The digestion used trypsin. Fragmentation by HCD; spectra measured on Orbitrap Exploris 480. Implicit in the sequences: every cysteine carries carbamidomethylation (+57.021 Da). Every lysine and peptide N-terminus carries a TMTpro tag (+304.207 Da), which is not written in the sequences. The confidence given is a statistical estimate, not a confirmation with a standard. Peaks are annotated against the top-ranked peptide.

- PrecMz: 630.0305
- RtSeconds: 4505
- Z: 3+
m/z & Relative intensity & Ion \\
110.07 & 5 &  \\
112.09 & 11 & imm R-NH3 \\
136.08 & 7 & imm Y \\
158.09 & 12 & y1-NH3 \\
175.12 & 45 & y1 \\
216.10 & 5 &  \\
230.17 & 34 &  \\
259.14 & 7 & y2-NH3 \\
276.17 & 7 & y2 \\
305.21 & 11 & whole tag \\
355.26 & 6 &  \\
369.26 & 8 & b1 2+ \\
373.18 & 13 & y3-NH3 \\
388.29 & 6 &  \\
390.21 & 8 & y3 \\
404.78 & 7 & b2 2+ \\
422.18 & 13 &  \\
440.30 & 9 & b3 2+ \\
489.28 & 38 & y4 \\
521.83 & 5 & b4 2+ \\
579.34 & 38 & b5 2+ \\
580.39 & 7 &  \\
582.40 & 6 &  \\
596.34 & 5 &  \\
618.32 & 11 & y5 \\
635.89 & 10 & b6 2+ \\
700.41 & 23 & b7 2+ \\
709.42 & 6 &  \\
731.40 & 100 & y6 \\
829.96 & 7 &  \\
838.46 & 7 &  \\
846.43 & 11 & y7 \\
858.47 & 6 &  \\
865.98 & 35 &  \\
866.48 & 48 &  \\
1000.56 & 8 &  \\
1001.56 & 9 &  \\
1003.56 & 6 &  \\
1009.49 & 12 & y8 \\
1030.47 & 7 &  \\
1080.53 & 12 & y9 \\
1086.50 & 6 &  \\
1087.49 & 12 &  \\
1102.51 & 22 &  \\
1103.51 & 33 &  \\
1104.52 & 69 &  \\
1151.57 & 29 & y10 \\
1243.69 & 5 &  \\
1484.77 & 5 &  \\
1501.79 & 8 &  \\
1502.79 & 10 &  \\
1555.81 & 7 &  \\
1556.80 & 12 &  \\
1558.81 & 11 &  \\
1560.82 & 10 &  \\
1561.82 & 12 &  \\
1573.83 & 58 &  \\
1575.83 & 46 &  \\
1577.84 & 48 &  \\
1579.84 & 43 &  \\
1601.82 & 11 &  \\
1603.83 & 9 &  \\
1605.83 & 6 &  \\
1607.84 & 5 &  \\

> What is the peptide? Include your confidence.
- KAAYDIEVNTR (confidence 0.99)

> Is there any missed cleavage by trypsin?
After K1; 1 in total.

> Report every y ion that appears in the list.
y1, y2, y3, y4, y5, y6, y7, y8, y9 and y10.

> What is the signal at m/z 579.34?
That peak, m/z 579.34, is b5 2+: the first 5 residues (KAAYD), charge 2+.